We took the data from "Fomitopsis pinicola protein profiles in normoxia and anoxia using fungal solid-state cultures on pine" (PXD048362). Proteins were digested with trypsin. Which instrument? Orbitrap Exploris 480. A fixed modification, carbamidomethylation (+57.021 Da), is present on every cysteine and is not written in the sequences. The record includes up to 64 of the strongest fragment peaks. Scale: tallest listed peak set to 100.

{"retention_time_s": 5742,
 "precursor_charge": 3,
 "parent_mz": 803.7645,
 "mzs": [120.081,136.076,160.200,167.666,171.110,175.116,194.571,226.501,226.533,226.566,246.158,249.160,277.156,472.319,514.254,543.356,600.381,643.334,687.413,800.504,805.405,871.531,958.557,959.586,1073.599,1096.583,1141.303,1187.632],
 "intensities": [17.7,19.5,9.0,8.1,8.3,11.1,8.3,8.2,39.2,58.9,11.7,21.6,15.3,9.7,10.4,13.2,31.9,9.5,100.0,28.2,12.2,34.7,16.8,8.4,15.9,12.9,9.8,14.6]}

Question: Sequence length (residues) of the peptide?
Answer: 24 amino acid residues.

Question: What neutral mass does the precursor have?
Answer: First m/z − 1.00728, then × 3: 2408.272 Da.

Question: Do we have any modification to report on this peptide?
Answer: No, none.

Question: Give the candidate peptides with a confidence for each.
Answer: YLFGSVGVLGQTNDSAISGALIAR 0.99

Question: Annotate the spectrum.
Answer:
mz,ion
120.081,Imm-F
136.076,Imm-Y
175.116,y1
246.158,y2
249.160,a2
277.156,b2
472.319,y4
543.356,y5
600.381,y6
687.413,y7
800.504,y8
871.531,y9
958.557,y10
1073.599,y11
1187.632,y12

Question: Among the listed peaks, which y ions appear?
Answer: y1, y2, y4, y5, y6, y7, y8, y9, y10, y11 and y12.

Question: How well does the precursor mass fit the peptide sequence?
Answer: That is an error of +0.7 ppm, since the calculated m/z is 803.7639.

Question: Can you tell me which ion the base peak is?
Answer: m/z 687.413 corresponds to y7, i.e. the last 7 residues (SGALIAR), charge 1+.

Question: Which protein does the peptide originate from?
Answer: Elongation factor 1-gamma (FOMPIDRAFT_1025472, S8DUG1, Fomitopsis schrenkii), residues 343 to 366.